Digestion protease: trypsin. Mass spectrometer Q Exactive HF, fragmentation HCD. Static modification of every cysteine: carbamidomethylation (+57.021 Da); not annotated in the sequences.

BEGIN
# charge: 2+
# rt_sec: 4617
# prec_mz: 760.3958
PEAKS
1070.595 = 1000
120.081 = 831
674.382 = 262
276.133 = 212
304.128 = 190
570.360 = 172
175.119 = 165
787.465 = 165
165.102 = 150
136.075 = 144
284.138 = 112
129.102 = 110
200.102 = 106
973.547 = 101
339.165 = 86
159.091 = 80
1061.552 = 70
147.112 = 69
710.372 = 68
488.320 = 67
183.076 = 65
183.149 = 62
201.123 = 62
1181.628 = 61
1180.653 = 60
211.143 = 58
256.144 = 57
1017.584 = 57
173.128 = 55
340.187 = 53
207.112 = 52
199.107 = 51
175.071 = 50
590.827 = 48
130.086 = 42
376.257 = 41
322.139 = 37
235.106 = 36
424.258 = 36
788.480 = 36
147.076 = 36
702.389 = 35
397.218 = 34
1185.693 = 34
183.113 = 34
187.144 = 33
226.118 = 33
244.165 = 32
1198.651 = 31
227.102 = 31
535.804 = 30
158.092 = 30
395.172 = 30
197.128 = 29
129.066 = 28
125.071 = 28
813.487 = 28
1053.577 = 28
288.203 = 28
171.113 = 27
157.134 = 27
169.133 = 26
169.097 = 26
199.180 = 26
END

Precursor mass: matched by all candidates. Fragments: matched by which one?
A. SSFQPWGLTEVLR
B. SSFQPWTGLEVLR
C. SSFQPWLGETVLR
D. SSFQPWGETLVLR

The answer is C. How many b and y ions match? 9 for A, 9 for B, 11 for C and 9 for D.

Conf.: firm
Marked peaks: 175.119 (y1 +R), 288.203 (y2 +L), 488.320 (y4 +TV), 674.382 (y6 +GE), 787.465 (y7 +L), 973.547 (y8 +W), 1070.595 (y9 +P), 535.804 (y9^2+), 1198.651 (y10 +Q), 175.071 (b2 +SS), 322.139 (b3 +F), 158.092 (y1-NH3), 1053.577 (y9-NH3), 1180.653 (y10-H2O), 1181.628 (y10-NH3), 590.827 (y10-H2O^2+), 304.128 (b3-H2O), 147.076 (a2), 171.113 (LG internal), 173.128 (TV-CO internal), 183.113 (TV-H2O internal), 201.123 (TV internal), 207.112 (SF-CO internal), 226.118 (QP internal), 235.106 (SF internal), 256.144 (PW-CO internal), 276.133 (FQ internal), 284.138 (PW internal), 120.081 (F immonium), 159.091 (W immonium)